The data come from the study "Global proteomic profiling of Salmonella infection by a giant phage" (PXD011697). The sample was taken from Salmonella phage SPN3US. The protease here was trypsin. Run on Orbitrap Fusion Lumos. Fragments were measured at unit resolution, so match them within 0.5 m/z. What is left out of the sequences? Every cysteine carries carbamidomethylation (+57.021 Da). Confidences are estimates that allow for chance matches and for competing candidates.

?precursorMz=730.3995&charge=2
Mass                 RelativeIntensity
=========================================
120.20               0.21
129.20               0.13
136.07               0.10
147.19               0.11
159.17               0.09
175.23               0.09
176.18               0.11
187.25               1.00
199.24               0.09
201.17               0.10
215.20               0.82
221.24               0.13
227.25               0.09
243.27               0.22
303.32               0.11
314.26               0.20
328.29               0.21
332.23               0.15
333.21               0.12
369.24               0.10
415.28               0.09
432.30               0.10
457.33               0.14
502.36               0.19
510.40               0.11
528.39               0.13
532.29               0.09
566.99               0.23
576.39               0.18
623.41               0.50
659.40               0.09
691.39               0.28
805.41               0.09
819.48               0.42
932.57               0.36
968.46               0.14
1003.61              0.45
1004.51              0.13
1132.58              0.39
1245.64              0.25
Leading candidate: TIIEALQDCLRK [0.99]
Precursor error: -1.4 ppm | Share of listed intensity explained: 72% | Cleavages seen: 9 of 11 | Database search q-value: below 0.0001 | Protein match: Uncharacterized protein (SPN3US_0029, G5DEC2) | Residues: 64-75 | Measured neutral mass: 1458.784 Da | Order taken from the database: T1-I2, C9-L10
Peak assignments:
129.20 → y1-H2O
147.19 → y1
187.25 → a2
215.20 → b2
303.32 → y2
328.29 → b3
457.33 → b4
502.36 → y8^2
510.40 → b5-H2O
528.39 → b5
566.99 → y9^2
576.39 → y4
623.41 → y10^2 or b6-H2O
691.39 → y5
819.48 → y6
932.57 → y7
1003.61 → y8
1004.51 → y8 isotope
1132.58 → y9
1245.64 → y10